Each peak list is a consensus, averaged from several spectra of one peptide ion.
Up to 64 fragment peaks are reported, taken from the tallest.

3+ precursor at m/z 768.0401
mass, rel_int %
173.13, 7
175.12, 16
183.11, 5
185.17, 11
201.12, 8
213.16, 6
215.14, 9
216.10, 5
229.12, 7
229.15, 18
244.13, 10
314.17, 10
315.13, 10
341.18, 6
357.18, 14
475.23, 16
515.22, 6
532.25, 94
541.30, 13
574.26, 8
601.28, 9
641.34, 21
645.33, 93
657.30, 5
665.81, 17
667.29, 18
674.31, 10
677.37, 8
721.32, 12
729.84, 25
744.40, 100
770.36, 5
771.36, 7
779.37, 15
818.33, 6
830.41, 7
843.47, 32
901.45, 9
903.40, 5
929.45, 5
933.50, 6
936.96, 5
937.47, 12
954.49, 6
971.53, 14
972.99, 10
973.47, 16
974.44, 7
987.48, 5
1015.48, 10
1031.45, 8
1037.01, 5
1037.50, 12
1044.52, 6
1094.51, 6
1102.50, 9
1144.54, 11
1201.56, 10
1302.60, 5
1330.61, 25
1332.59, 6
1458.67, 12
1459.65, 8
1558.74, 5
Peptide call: LDQAGRPYNEGEQ(deam)VVIGGNER (99%)
Modifications: deamidation on Q13
Calculated mass: 2301.0986 Da
Matched intensity: 63%
Backbone bonds with an ion: 13 of 20
Source protein: Thymidine kinase (tdk, P23331)
Protein positions: 157-177
Organism: Escherichia coli
Residues the ladder does not order: L1-D2, A4-R6, P7-Y8, N9-E10, G18-E20
Fragment assignments:
175.12 → y_1+
475.23 → y_4+
532.25 → y_5+
645.33 → y_6+
744.40 → y_7+
843.47 → y_8+
973.47 → y_18++
1037.50 → y_19++
229.12 → b_2+
357.18 → b_3+
641.34 → b_6+
901.45 → b_8+
1144.54 → b_10+
1201.56 → b_11+
601.28 → b_11++
1330.61 → b_12+
665.81 → b_12++
1459.65 → b_13+
515.22 → y_5-NH3+
954.49 → y_9-H2O+
721.32 → b_13-H2O++
201.12 → a_2+
1302.60 → a_12+
185.17 → int VI-CO
213.16 → int VI
315.13 → int DQA

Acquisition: The specimen is from Escherichia coli. The fragmentation method was HCD.